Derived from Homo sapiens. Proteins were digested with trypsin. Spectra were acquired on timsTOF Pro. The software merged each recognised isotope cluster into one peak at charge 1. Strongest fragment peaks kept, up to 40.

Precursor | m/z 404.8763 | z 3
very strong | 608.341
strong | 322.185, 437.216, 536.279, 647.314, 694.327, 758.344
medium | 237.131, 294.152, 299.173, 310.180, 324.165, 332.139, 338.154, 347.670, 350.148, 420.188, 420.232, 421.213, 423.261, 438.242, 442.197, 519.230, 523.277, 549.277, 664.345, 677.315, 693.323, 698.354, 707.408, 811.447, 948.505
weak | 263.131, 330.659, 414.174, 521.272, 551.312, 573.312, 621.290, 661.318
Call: VHSPQQVDFR, 0.99
Formula: C53H81N17O16; Precursor mass error: +1.9 ppm; From protein: Myosin light chain kinase, smooth muscle (MYLK, Q15746); Location: 945-954; Organism: Homo sapiens; Observed mass: 1211.607 Da; Order not shown by the fragments: V1-H2, F9-R10
Annotated peaks: y2+ 322.185, y3+ 437.216, y4+ 536.279, y5+ 664.345, b2+ 237.131, b3+ 324.165, b4+ 421.213, b5+ 549.277, y3-NH3+ 420.188, y5-NH3+ 647.314, b6-NH3++ 330.659